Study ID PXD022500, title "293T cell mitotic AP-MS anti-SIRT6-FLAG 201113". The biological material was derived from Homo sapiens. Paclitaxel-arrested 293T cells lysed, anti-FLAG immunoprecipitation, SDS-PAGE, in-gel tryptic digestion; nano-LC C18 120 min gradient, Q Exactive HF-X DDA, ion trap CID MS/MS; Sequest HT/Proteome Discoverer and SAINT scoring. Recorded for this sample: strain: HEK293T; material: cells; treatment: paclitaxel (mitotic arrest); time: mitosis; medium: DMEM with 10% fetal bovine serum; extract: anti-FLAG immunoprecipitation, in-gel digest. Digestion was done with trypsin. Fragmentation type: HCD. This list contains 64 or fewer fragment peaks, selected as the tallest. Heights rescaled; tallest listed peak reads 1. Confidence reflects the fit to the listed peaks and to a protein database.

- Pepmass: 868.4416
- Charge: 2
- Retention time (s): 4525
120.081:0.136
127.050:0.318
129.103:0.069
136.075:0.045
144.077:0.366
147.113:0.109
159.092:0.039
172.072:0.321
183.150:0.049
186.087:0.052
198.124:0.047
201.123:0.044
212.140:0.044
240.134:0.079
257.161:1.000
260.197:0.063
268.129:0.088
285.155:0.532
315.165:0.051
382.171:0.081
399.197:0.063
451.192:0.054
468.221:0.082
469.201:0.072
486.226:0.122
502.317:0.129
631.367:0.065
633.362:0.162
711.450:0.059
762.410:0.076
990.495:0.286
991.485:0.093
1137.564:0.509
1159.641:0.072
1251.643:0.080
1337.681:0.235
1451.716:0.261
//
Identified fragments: imm(F) = 120.081; y(1)-H2O = 129.103; a(1) = 144.077; y(1) = 147.113; b(1) = 172.072; internal SL = 201.123; a(2) = 257.161; y(2) = 260.197; b(2)-NH3 = 268.129; b(2) = 285.155; internal LNS = 315.165; b(3)-NH3 = 382.171; b(3) = 399.197; b(4)-H2O = 468.221; b(4)-NH3 = 469.201; b(4) = 486.226; y(4) = 502.317; y(5) = 631.367; y(6) = 762.410; y(8) = 990.495; y(9) = 1137.564; y(11) = 1337.681; y(12) = 1451.716
Proposed peptides:
1. [Carbamidomethyl]-NLNSLFNNMEELIK - leaning
Measured neutral mass: 1734.869 Da